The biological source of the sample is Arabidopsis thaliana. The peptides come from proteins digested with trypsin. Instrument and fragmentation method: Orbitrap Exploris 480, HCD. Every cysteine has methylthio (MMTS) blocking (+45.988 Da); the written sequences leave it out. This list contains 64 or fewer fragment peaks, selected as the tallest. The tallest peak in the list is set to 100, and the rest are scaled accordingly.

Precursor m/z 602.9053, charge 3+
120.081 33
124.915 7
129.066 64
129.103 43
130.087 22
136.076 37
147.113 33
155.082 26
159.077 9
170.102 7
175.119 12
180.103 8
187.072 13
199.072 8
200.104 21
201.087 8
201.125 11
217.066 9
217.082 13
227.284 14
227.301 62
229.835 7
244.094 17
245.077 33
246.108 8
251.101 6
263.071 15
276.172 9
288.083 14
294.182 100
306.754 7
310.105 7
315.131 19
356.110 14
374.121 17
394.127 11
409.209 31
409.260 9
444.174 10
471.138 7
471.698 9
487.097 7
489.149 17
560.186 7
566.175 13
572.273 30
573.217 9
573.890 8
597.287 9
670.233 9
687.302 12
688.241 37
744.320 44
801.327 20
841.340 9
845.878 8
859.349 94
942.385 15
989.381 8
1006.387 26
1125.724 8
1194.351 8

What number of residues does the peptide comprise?
The peptide is 16 residues long.

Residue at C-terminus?
Lysine [K].

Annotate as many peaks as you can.
147.113,y1 +K
294.182,y2 +F
409.209,y3 +D
572.273,y4 +Y
687.302,y5 +D
744.320,y6 +G
859.349,y7 +D
1006.387,y8 +M(+15.99)
129.066,b2 +AG
200.104,b3 +A
315.131,b4 +D
444.174,b5 +E
573.217,b6 +E
688.241,b7 +D
801.327,b8 +L
129.103,y1-H2O
130.087,y1-NH3
276.172,y2-H2O
841.340,y7-H2O
942.385,y8-CH4SO
670.233,b7-H2O
159.077,int AD-CO
187.072,int AD
217.082,int DE-CO
244.094,int GAD
245.077,int DE
263.071,int M(+15.99)D
288.083,int DGD
356.110,int DEE-H2O
374.121,int DEE
394.127,int DYD
489.149,int DEED
120.081,imm. F
136.076,imm. Y

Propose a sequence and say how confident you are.
AGADEEDLM(+15.99)DGDYDFK (prob. 99%)

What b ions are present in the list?
b2, b3, b4, b5, b6, b7 and b8.

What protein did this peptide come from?
Guanine nucleotide-binding protein-like NSN1 (NSN1, Q9M8Z5), residues 538 to 553; number of other genes with the same peptide: 2.

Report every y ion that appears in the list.
y1, y2, y3, y4, y5, y6, y7 and y8.

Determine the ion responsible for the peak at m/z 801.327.
The peak at m/z 801.327 belongs to b8, i.e. the first 8 residues (AGADEEDL), charge 1+.